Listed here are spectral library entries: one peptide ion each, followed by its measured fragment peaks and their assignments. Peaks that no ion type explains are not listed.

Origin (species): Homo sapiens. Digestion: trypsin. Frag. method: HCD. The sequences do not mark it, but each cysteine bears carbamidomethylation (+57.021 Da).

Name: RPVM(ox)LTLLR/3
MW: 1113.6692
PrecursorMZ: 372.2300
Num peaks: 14
158.092 132 y1-NH3
175.119 410 y1
254.161 408 b2
271.176 150 y2-NH3
288.202 338 y2
325.234 109 a3
335.219 167 b3-H2O
353.229 999 b3
401.287 460 y3
436.264 172 b4-CH4SO
500.263 284 b4
502.334 437 y4
597.406 110 y5-H2O
615.419 252 y5
Assignment confidence: secure, 99%

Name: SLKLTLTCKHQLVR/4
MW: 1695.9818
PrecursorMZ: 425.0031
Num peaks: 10
173.128 855 a2
175.118 379 y1
326.696 293 y5++
470.758 465 y7++
515.328 572 y4
521.281 649 y8++
543.350 289 b5
628.349 202 y10++
652.388 999 y5
780.482 343 y6
Assignment confidence: secure, 99%

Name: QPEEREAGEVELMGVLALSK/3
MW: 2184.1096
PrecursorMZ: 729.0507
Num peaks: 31
102.056 139 Imm-E
104.054 76 Imm-M
129.103 143 y1-H2O
130.087 75 y1-NH3
147.113 159 y1
187.072 79 internal GE
229.118 100 internal EV
234.146 178 y2
341.219 60 internal GVLA
347.231 87 y3
418.266 145 y4
504.725 76 b9-H2O++
505.219 94 b9-NH3++
531.351 123 y5
554.257 67 b10-H2O++
618.781 167 b11-H2O++
619.280 177 b11-NH3++
675.318 101 b12-H2O++
687.441 423 y7
723.042 999 prec-H2O+++
769.352 91 b6
818.485 286 y8
818.889 187 b15-H2O++
823.353 87 b7-NH3
875.431 81 b16-H2O++
910.948 135 b17-H2O++
931.572 155 y9
1009.427 393 b9-NH3
1060.621 82 y10
1108.495 140 b10-NH3
1237.536 192 b11-NH3
Assignment confidence: secure, 99%